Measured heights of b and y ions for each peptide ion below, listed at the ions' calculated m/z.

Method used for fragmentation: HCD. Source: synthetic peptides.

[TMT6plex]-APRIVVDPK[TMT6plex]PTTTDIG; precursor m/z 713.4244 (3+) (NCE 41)
-----
189.123; 4 "y2"
277.684; 12 "b3 2+"
301.207; 12 "b1"
334.226; 3 "b4 2+"
383.760; 5 "b5 2+"
433.295; 4 "b6 2+"
490.808; 100 "b7 2+"
539.335; 1 "b8 2+"
554.361; 1 "b3"
704.346; 2 "y7"
717.964; 5 "b9 2+"
766.514; 1 "b5"
865.582; 2 "b6"
975.575; 2 "b14 2+"
980.609; 25 "b7"
1158.657; 5 "y9"
-----

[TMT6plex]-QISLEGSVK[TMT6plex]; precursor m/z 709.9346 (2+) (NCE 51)
-----
358.229; 100 "b1"
376.276; 21 "y1"
471.313; 22 "b2"
475.344; 5 "y2"
558.345; 23 "b3"
562.376; 2 "y3"
619.398; 5 "y4"
671.429; 3 "b4"
748.440; 2 "y5"
800.472; 3 "b5"
857.493; 2 "b6"
-----

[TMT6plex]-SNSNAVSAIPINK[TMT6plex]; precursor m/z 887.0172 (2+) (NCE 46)
-----
317.202; 33 "b1"
376.276; 41 "y1"
431.245; 28 "b2"
490.319; 26 "y2"
518.277; 32 "b3"
603.403; 8 "y3"
628.382; 3 "y10 2+"
632.320; 100 "b4"
700.456; 45 "y4"
703.357; 78 "b5"
802.426; 52 "b6"
889.458; 52 "b7"
960.495; 16 "b8"
-----

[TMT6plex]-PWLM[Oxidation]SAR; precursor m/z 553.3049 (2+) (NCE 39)
-----
175.119; 100 "y1"
246.156; 19 "y2"
327.223; 3 "b1"
333.188; 19 "y3"
513.302; 62 "b2"
593.308; 3 "y5"
626.386; 60 "b3"
773.422; 9 "b4"
860.454; 6 "b5"
-----

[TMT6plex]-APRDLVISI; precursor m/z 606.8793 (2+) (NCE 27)
-----
132.102; 6 "y1"
219.134; 55 "y2"
301.207; 27 "b1"
332.218; 12 "y3"
335.198; 80 "b4 2+"
391.740; 8 "b5 2+"
441.274; 26 "b6 2+"
497.816; 100 "b7 2+"
541.332; 88 "b8 2+"
544.370; 7 "y5"
554.361; 3 "b3"
669.388; 13 "b4"
881.541; 9 "b6"
912.551; 16 "y8"
994.625; 16 "b7"
-----

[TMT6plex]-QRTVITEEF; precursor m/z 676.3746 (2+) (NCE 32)
-----
166.086; 21 "y1"
295.129; 4 "y2"
357.727; 6 "b4 2+"
358.229; 3 "b1"
414.269; 12 "b5 2+"
464.793; 15 "b6 2+"
514.330; 3 "b2"
525.219; 3 "y4"
529.314; 65 "b7 2+"
593.835; 100 "b8 2+"
714.446; 7 "b4"
827.530; 18 "b5"
928.578; 11 "b6"
994.520; 5 "y8"
1057.620; 28 "b7"
1186.663; 14 "b8"
-----

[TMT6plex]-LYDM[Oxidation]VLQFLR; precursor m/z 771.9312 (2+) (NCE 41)
-----
175.119; 81 "y1"
288.203; 10 "y2"
343.254; 71 "b1"
435.271; 12 "y3"
506.318; 21 "b2"
563.330; 10 "y4"
621.345; 100 "b3"
676.414; 13 "y5"
768.380; 19 "b4"
775.482; 27 "y6"
867.448; 14 "b5"
980.532; 3 "b6"
1108.591; 4 "b7"
-----

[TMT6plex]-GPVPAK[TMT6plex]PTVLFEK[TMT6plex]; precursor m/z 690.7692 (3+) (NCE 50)
-----
287.192; 100 "b1"
376.276; 44 "y1"
384.244; 34 "b2"
483.313; 89 "b3"
504.834; 17 "b6 2+"
505.318; 25 "y2"
553.360; 2 "b7 2+"
580.366; 4 "b4"
603.884; 7 "b8 2+"
651.403; 20 "b5"
652.387; 24 "y3"
765.471; 12 "y4"
864.539; 4 "y5"
965.587; 2 "y6"
1008.661; 2 "b6"
1062.640; 7 "y7"
-----

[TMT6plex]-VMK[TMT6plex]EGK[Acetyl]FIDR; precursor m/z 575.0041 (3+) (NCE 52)
-----
175.119; 100 "y1"
290.146; 7 "y2"
329.239; 28 "b1"
403.230; 4 "y3"
409.272; 2 "b3 2+"
460.279; 11 "b2"
473.793; 5 "b4 2+"
502.304; 6 "b5 2+"
550.298; 4 "y4"
587.357; 2 "b6 2+"
720.404; 1 "y5"
777.425; 7 "y6"
906.468; 2 "y7"
-----

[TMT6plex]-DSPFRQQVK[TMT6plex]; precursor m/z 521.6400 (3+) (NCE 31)
-----
345.197; 33 "b1"
366.234; 22 "y4 2+"
376.276; 44 "y1"
416.729; 33 "b5 2+"
432.229; 22 "b2"
475.344; 33 "y2"
566.345; 11 "y7 2+"
609.861; 100 "y8 2+"
676.350; 22 "b4"
731.461; 22 "y4"
-----

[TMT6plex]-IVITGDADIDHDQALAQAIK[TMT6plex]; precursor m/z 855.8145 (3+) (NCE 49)
-----
343.254; 100 "b1"
376.276; 44 "y1"
442.323; 86 "b2"
489.360; 13 "y2"
555.407; 36 "b3"
560.397; 10 "y3"
656.454; 12 "b4"
688.456; 3 "y4"
713.476; 5 "b5"
759.493; 6 "y5"
828.503; 30 "b6"
872.577; 2 "y6"
899.540; 4 "b7"
1014.567; 25 "b8"
1127.651; 2 "b9"
1242.678; 7 "b10"
-----

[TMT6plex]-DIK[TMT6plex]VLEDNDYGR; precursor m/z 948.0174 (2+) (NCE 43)
-----
175.119; 46 "y1"
232.140; 9 "y2"
345.197; 49 "b1"
395.204; 100 "y3"
458.281; 17 "b2"
510.231; 4 "y4"
624.274; 37 "y5"
636.384; 9 "b7 2+"
739.301; 9 "y6"
750.919; 7 "b9 2+"
775.922; 4 "y11 2+"
815.539; 15 "b3"
868.343; 4 "y7"
914.608; 4 "b4"
981.427; 4 "y8"
1027.692; 3 "b5"
1080.496; 4 "y9"
-----

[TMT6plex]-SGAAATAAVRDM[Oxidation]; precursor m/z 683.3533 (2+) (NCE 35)
-----
166.053; 3 "y1"
281.080; 15 "y2"
317.202; 26 "b1"
374.224; 13 "b2"
437.181; 3 "y3"
445.261; 23 "b3"
516.298; 24 "b4"
543.317; 36 "b10 2+"
587.335; 100 "b5"
600.830; 90 "b11 2+"
678.324; 4 "y6"
688.383; 19 "b6"
759.420; 23 "b7"
779.372; 6 "y7"
830.457; 44 "b8"
850.409; 9 "y8"
921.446; 7 "y9"
929.525; 19 "b9"
992.483; 4 "y10"
1049.504; 8 "y11"
-----

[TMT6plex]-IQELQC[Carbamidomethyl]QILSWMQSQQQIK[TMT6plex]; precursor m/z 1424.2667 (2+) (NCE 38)
-----
343.254; 47 "b1"
376.276; 93 "y1"
471.313; 43 "b2"
489.360; 44 "y2"
600.355; 100 "b3"
617.418; 34 "y3"
713.440; 55 "b4"
745.477; 31 "y4"
841.498; 55 "b5"
873.536; 14 "y5"
960.568; 33 "y6"
1001.529; 26 "b6"
1088.626; 18 "y7"
1129.587; 52 "b7"
1219.667; 20 "y8"
1242.671; 36 "b8"
1355.755; 21 "b9"
1405.746; 10 "y9"
1442.787; 8 "b10"
1492.778; 14 "y10"
1605.862; 7 "y11"
1718.946; 2 "y12"
1759.907; 2 "b12"
-----